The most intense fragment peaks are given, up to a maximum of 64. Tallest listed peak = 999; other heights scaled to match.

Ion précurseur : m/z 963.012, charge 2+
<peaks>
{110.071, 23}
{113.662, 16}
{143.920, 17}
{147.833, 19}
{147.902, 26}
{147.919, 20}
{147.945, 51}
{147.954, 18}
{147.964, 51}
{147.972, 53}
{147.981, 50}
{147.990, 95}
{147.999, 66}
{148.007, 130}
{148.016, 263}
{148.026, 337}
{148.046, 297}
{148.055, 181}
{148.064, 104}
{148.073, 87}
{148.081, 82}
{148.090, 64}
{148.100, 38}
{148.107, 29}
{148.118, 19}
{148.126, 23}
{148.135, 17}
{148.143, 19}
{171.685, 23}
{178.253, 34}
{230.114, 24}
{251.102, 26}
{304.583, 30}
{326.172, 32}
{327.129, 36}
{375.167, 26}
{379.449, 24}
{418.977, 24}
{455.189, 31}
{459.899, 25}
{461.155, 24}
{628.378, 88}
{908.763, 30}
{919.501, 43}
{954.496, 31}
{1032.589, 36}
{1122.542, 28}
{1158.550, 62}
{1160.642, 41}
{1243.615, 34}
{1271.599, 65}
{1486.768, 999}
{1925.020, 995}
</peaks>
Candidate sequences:
* [Gln->pyro-Glu]-QTLLPNDQLYQPLKDR - fairly high
Mods: cyclisation to pyroglutamate on the N-terminus
Molecular formula: C86H137N23O27
Share of listed intensity explained: 47%
Cleavages seen: 6 of 15
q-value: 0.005
From protein: T-cell surface glycoprotein CD3 gamma chain (CD3G, P09693)
Position in protein: 151-166
Protein's organism: Homo sapiens
Annotated peaks: b3 at 326.17; PND internal at 327.13; PNDQ internal at 455.19; y5 at 628.38; y7 at 919.50; precursor-NH3 2+ at 954.50; y8 at 1032.59; y9 at 1160.64; y12 at 1486.77; precursor at 1925.02

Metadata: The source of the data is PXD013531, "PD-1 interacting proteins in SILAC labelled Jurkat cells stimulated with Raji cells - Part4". Taxon: Homo sapiens. Recorded for this sample: strain: Jurkat T cells with heavy-labelled Raji B cells; material: PD-1-OST affinity-purified complexes from cell lysate; extract: Strep-Tactin affinity purification. Peptides were produced with trypsin as the protease. Instrument = Orbitrap Fusion Lumos. Multiply charged fragments may be listed at their singly charged m/z, since the data were charge-deconvoluted.